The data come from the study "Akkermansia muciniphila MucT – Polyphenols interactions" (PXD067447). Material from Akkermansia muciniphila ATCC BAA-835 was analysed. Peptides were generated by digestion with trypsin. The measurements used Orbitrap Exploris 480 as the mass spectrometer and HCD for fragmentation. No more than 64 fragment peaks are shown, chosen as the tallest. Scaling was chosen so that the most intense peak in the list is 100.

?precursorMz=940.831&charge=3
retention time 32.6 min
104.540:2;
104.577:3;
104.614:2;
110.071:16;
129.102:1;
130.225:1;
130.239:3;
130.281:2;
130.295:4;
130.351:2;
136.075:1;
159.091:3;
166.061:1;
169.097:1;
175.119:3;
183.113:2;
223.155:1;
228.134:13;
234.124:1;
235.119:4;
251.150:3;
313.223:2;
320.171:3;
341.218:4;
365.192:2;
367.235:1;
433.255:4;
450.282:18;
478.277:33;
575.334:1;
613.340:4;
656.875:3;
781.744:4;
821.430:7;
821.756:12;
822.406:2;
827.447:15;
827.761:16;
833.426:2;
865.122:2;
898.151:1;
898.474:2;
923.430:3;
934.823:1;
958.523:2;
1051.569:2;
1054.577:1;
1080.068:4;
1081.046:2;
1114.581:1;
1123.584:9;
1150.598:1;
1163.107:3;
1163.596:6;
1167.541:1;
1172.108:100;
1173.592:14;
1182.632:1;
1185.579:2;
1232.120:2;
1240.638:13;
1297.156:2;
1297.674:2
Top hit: GAVIHPSGGEFDVLEIQGNRLTAGAGVR [0.90]
PTMs: none
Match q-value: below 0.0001
Source protein: Multifunctional fusion protein (murB, B2UPW2)
Protein's organism: Akkermansia muciniphila
Observed mass: 2819.471 Da
Identified fragments: 175.119 y1, 656.875 y13++, 958.523 y18++, 1080.068 y21++, 1123.584 y22++, 1172.108 y23++, 1240.638 y24++, 865.122 y25+++, 898.151 y26+++, 228.134 b3, 341.218 b4, 478.277 b5, 575.334 b6, 1167.541 b12, 613.340 y7-H2O, 1054.577 y11-NH3, 1182.632 y12-NH3, 1114.581 y22-H2O++, 1163.107 y23-H2O++, 1163.596 y23-NH3++, 1232.120 y24-NH3++, 313.223 a4, 450.282 a5, 934.823 precursor-H2O+++, 223.155 internal IH-CO, 235.119 internal HP, 251.150 internal IH, 110.071 H immonium